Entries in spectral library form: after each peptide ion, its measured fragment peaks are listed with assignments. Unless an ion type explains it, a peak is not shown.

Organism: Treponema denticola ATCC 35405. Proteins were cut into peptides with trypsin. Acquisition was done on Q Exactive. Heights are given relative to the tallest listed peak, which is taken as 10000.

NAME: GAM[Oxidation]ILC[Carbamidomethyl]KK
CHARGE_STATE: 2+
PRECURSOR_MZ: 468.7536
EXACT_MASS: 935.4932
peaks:
744.4454 1981 <y6-CH4SO>
661.4057 2900 <y5>
548.3233 5161 <y4>
438.2700 307 <b5-CH4SO>
436.7532 1217 <prec-CH4SO^2>
435.2393 4355 <y3>
418.2130 249 <y3-NH3>
404.7252 1053 <y6^2>
402.2159 636 <int. LC[Carbamidomethyl]K>
387.2058 771 <int. ILC[Carbamidomethyl]>
374.2115 325 <int. M[Oxidation]IL>
372.7249 2303 <y6-CH4SO^2>
276.1013 3013 <b3>
275.2083 1990 <y2>
257.1978 797 <y2-H2O>
212.1024 1024 <b3-CH4SO>
147.1129 2681 <y1>
133.0428 1224 <Imm-C(cam)>
130.0862 2537 <y1-NH3>
129.1022 10000 <y1-H2O>
129.0658 2397 <b2>
Estimated confidence: secure

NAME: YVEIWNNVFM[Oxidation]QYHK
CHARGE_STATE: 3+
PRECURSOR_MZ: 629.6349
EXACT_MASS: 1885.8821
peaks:
1132.5502 334 <y9-CH4SO>
1018.5108 300 <b8>
904.4678 263 <y7-CH4SO>
869.3945 670 <y6>
805.3965 1004 <b6>
722.3292 312 <y5>
575.2959 278 <y4>
447.2373 358 <y3>
415.1713 298 <int. WNN>
392.1820 672 <b3>
301.1288 1204 <int. WN>
300.1714 281 <int. IW>
284.1711 1011 <y2>
266.1610 743 <y2-H2O>
263.1389 1285 <b2>
235.1438 5273 <a2>
229.1185 653 <int. VE>
229.0937 346 <int. NN>
201.1235 488 <int. VE-CO>
159.0916 3765 <Imm-W>
147.1128 920 <y1>
136.0755 10000 <Imm-Y>
130.0863 575 <y1-NH3>
129.1021 2069 <y1-H2O>
120.0808 2507 <Imm-F>
Estimated confidence: secure

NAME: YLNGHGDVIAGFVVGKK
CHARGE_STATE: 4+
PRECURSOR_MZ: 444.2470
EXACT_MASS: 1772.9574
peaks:
1097.5349 408 <b11>
856.3992 1387 <b8>
805.4907 1130 <y8>
757.3239 939 <b7>
734.4547 739 <y7>
530.3661 1114 <y5>
431.2974 3601 <y4>
375.2029 392 <int. AGFV>
332.2295 2365 <y3>
310.1145 398 <int. HGD>
309.1311 346 <int. NGH>
304.1647 713 <int. GFV>
285.1923 625 <int. VGK>
276.1346 472 <int. AGF>
275.2082 699 <y2>
249.1594 2037 <a2>
247.1449 430 <int. FV>
219.1492 529 <int. FV-CO>
205.0973 472 <int. GF>
195.0875 395 <int. GH>
186.1239 3018 <int. GK>
177.1018 892 <int. GF-CO>
147.1129 4277 <y1>
136.0757 9551 <Imm-Y>
130.0863 2462 <y1-NH3>
129.1023 7852 <y1-H2O>
120.0809 10000 <Imm-F>
Estimated confidence: secure

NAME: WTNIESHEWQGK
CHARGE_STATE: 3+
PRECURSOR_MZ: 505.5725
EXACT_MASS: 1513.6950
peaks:
1000.4454 635 <y8>
871.4015 961 <y7>
784.3704 678 <y6>
647.3143 1099 <y5>
629.3047 380 <y5-H2O>
518.2740 1467 <y4>
436.2077 524 <y7^2>
392.6914 986 <y6^2>
385.1518 408 <b3-NH3>
354.1402 1412 <int. ESH>
336.1296 431 <int. ESH-H2O>
332.1924 864 <y3>
315.1682 1332 <y3-NH3>
314.1824 667 <y3-H2O>
204.1343 2180 <y2>
186.1235 656 <y2-H2O>
159.0918 10000 <Imm-W>
147.1128 1917 <y1>
130.0861 1399 <y1-NH3>
129.1023 3679 <y1-H2O>
Estimated confidence: secure

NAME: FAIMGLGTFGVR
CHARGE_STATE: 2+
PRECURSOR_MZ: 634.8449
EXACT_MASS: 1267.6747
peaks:
1121.6057 512 <y11>
1050.5762 1527 <y10>
937.4911 7520 <y9>
920.4720 513 <b9-H2O>
919.4764 250 <y9-H2O>
806.4515 8550 <y8>
789.4313 424 <y8-NH3>
788.4367 251 <y8-H2O>
749.4302 1765 <y7>
619.3232 483 <y6-NH3>
579.3265 750 <y5>
478.2762 695 <y4>
461.2507 594 <y4-NH3>
363.1655 434 <int. GTFG>
332.1963 1321 <b3>
331.2094 398 <y3>
314.1832 719 <b3-H2O>
302.1530 783 <int. IMG>
257.1600 215 <y2-NH3>
245.1311 249 <int. IM>
219.1126 8457 <b2>
217.1362 1691 <int. IM-CO>
191.1178 4717 <a2>
189.0693 404 <int. MG>
185.1283 540 <int. AI>
175.1193 2544 <y1>
171.1126 242 <int. GL>
159.0766 409 <int. GT>
158.0927 843 <y1-NH3>
157.1337 814 <int. AI-CO>
143.1176 765 <int. GL-CO>
120.0808 10000 <Imm-F>
Estimated confidence: secure